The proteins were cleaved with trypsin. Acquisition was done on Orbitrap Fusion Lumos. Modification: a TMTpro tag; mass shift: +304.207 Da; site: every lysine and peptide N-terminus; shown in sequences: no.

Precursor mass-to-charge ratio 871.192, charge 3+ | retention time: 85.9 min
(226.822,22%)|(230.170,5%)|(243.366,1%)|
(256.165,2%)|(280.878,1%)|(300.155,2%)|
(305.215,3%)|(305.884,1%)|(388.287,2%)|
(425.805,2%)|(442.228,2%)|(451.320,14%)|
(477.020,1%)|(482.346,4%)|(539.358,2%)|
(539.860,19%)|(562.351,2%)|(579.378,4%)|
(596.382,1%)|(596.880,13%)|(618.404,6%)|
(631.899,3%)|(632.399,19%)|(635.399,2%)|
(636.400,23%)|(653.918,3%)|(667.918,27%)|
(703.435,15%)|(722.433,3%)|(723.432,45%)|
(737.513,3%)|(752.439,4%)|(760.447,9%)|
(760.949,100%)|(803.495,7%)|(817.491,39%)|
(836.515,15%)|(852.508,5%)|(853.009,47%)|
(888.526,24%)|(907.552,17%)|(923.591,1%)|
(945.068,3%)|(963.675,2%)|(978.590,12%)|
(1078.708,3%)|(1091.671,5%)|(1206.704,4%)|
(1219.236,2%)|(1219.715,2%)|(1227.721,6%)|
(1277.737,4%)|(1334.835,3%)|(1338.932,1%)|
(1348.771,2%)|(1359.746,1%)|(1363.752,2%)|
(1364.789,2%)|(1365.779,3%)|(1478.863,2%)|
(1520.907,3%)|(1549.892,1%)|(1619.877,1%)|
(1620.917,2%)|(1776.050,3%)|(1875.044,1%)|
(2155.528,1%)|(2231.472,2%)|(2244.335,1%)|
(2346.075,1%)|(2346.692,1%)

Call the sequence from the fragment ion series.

At charge 3+, a precursor m/z of 871.192 gives a neutral mass of 2610.554 Da.

Series: y; read from: C-terminus; start: water plus a proton (19.018):
y1 451.320: +432.302 = K(+304.21)
y2 579.378: +128.058 = Q
y3 636.400: +57.022 = G
y4 723.432: +87.032 = S
y5 836.515: +113.083 = L/I
y6 907.552: +71.037 = A
y7 978.590: +71.038 = A
y8 1091.671: +113.081 = L/I
y9 1206.704: +115.033 = D
y10 1277.737: +71.033 = A
y11 1348.771: +71.034 = A
y(n) 1875.044: +526.273 = a stretch of undetermined residues
Step from the final y ion to the whole peptide (MH+): 736.52 = K(+304.21) with the terminal +304.21

b series, read from the N-terminus, starting from a proton (1.007):
b1 737.513: +736.506 = K(+304.21) with the terminal +304.21
b3 963.675: +226.162 = possibly L/I + L/I
b4 1078.708: +115.033 = D
b(n) 1334.835: +256.127 = possibly Q + Q
b(n) 1776.050: +441.215 = a stretch of undetermined residues

Given the precursor mass, the b ion at 1078.708 and the y ion at 1348.771 break bonds that are 185.09 apart: possibly A + N, or G + Q (order not shown)

That gives K[226.162 Da]D[185.09 Da]AADLAALSGQK; these steps do not settle the rest. L = Leu or Ile.

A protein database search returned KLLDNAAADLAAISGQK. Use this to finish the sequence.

LL accounts for the 226.162 gap (calc. 226.168).
NA accounts for the 185.09 gap (calc. 185.080).
The whole peptide comes to 2610.553 Da, against 2610.554 measured.

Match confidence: 99%
Fragment annotation:
* 256.165 = LAA internal
* 300.155 = ADL internal
* 305.215 = cleaved tag
* 425.805 = b2++
* 451.320 = y1
* 482.346 = b3++
* 539.860 = b4++
* 562.351 = y2-NH3
* 579.378 = y2
* 596.880 = b5++
* 632.399 = b6++
* 636.400 = y3
* 667.918 = b7++
* 703.435 = b8++
* 723.432 = y4
* 737.513 = b1
* 752.439 = b9-NH3++
* 760.949 = b9++
* 817.491 = b10++
* 836.515 = y5
* 853.009 = b11++
* 888.526 = b12++
* 907.552 = y6
* 945.068 = b13++
* 963.675 = b3
* 978.590 = y7
* 1078.708 = b4
* 1091.671 = y8
* 1206.704 = y9
* 1277.737 = y10
* 1334.835 = b7
* 1348.771 = y11
* 1776.050 = b12
* 1875.044 = y16